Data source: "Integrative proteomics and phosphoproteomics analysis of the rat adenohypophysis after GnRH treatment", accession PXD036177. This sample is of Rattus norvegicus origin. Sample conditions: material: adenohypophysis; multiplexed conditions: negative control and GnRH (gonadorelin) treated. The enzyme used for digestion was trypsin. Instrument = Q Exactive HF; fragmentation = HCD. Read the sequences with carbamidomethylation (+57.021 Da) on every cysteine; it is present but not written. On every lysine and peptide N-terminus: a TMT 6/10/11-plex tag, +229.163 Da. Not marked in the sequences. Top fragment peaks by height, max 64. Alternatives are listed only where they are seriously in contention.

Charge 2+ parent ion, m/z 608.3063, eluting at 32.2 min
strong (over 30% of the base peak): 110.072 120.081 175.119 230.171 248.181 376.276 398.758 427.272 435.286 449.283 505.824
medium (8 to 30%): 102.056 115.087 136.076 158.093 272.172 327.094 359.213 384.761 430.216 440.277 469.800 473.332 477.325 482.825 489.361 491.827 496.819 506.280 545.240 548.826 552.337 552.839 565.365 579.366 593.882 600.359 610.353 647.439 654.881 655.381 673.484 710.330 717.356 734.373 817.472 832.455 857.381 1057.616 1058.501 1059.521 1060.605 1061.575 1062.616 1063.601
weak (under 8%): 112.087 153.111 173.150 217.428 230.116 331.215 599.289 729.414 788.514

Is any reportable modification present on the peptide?
None.

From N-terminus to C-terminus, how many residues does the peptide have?
A total of 8 residues.

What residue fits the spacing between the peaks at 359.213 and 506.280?
The gap is 147.067, which matches phenylalanine (F), residue mass 147.068.

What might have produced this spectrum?
EFPMYSGR [probable]

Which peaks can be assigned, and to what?
ion	m/z
y1	175.119
y6	710.330
b1	359.213
b2	506.280
b4	734.373
y1-NH3	158.093
a1	331.215
immonium E	102.056
immonium R-NH3	112.087
immonium F	120.081
immonium Y	136.076
intact tag	230.171

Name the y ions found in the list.
y1 and y6.

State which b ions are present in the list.
b1, b2 and b4.